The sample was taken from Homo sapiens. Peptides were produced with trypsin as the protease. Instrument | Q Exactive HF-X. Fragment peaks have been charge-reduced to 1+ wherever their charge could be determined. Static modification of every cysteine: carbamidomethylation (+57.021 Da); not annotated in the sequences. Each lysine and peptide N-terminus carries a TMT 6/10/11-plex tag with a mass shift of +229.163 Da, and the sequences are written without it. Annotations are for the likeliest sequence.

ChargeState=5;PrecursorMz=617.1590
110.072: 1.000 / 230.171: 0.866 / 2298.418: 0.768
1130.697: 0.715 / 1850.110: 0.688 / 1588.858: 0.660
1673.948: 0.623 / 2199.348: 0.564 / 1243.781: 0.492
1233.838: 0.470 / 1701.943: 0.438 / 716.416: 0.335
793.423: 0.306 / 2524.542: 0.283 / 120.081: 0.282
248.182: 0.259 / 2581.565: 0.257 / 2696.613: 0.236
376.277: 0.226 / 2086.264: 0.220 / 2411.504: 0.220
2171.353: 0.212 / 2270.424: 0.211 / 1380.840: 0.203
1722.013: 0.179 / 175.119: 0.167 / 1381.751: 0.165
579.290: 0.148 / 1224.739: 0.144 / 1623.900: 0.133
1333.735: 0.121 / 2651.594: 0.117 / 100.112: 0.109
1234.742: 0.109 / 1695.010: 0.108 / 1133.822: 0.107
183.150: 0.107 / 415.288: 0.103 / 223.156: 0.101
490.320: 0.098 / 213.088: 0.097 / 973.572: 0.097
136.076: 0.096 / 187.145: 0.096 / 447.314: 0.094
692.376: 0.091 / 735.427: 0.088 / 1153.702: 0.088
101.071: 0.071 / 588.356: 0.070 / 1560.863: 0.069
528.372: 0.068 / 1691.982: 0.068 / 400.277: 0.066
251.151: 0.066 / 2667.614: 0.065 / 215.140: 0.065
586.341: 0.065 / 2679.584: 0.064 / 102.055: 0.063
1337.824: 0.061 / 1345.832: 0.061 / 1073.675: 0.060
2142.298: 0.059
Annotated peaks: 376.277 [y1 +K] | 490.320 [y2 +N] | 716.416 [y4 +PE] | 1073.675 [y5 +K] | 1130.697 [y6 +G] | 1243.781 [y7 +I] | 1380.840 [y8 +H] | 400.277 [b2 +GI] | 588.356 [b4 +TS] | 735.427 [b5 +F] | 1333.735 [b10] | 1588.858 [b13 +TPG] | 1701.943 [b14 +L] | 1560.863 [a13] | 1673.948 [a14] | 528.372 [internal IGK] | 102.055 [imm E] | 110.072 [imm H] | 120.081 [imm F] | 230.171 [tag ion]
Best hit: GITSFLVDRDTPGLHIGKPENK (99%)
Formula: C130[13C]12H232N33[15N]3O39; Matched intensity: 46%; Cleavages seen: 12 of 21; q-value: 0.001; Protein match: Short/branched chain specific acyl-CoA dehydrogenase, mitochondrial (ACADSB, P45954); Position in protein: 231-252; Precursor neutral mass: 3080.759 Da